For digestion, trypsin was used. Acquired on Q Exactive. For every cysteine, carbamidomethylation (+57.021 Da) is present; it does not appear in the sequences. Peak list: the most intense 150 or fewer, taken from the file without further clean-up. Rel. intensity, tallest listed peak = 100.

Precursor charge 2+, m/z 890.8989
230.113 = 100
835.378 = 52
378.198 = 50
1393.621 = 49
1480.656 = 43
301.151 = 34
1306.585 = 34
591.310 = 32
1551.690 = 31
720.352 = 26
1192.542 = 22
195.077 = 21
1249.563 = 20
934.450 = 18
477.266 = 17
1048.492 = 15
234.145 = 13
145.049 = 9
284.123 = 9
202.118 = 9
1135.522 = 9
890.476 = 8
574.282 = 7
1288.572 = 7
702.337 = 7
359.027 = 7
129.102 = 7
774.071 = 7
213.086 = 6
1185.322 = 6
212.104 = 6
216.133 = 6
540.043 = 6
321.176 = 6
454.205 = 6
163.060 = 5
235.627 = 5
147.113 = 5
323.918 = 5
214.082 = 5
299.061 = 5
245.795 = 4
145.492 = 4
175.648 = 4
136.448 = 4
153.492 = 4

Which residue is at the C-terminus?
That is lysine (K).

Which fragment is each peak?
129.102 y(1)-18, 147.113 y(1), 202.118 a(2), 212.104 b(2)-18, 213.086 b(2)-17, 216.133 y(2)-18, 230.113 b(2), 234.145 y(2), 284.123 b(3)-17, 301.151 b(3), 321.176 y(3), 378.198 y(4), 477.266 y(5), 574.282 y(6)-17, 591.310 y(6), 702.337 y(7)-18, 720.352 y(7), 835.378 y(8), 934.450 y(9), 1048.492 y(10), 1135.522 y(11), 1192.542 y(12), 1249.563 y(13), 1288.572 y(14)-18, 1306.585 y(14), 1393.621 y(15), 1480.656 y(16), 1551.690 y(17)

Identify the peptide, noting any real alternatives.
TQASSGGGSNVDENVGSSK
P(correct): 0.99

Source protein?
DUF1682 family protein (LOC112282361, A0A2K1KIS4, Physcomitrium patens), residues 56 to 74.

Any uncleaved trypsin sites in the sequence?
The peptide contains none.

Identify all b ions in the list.
b2 and b3.